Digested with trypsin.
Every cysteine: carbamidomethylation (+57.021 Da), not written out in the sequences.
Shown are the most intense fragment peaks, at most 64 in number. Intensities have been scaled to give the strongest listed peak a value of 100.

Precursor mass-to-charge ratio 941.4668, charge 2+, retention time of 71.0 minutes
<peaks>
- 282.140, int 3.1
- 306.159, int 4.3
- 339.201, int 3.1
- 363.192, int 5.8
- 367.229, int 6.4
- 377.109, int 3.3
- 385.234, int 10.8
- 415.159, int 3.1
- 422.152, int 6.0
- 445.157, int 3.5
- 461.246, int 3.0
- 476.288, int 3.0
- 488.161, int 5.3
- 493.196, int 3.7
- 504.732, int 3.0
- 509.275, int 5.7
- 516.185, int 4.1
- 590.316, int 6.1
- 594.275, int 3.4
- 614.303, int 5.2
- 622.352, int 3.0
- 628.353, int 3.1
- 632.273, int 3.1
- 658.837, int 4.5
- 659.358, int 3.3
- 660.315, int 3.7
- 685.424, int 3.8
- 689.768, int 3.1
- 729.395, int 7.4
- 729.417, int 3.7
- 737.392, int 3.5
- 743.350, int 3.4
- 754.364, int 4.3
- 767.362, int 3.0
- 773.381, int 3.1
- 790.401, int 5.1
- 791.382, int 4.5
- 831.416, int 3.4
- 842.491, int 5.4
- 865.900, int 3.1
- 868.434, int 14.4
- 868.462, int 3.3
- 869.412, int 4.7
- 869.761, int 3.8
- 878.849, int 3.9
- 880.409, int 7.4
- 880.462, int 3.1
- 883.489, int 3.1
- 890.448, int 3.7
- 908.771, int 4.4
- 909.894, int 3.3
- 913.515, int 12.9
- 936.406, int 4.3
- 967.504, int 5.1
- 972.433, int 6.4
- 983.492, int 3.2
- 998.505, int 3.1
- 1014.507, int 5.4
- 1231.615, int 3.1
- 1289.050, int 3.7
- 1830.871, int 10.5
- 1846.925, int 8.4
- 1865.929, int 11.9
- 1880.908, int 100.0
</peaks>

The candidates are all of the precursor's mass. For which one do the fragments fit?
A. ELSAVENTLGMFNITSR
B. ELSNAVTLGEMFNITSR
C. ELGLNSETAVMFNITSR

(C)
How many b and y ions match? 7 for A, 7 for B and 9 for C.

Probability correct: 99%
Assigned peaks: 282.140: b3-H2O, 363.192: y3, 476.288: y4, 509.275: b5-H2O, 590.316: y5, 614.303: b6, 737.392: y6, 743.350: b7, 868.434: y7, 967.504: y8, 1014.507: b10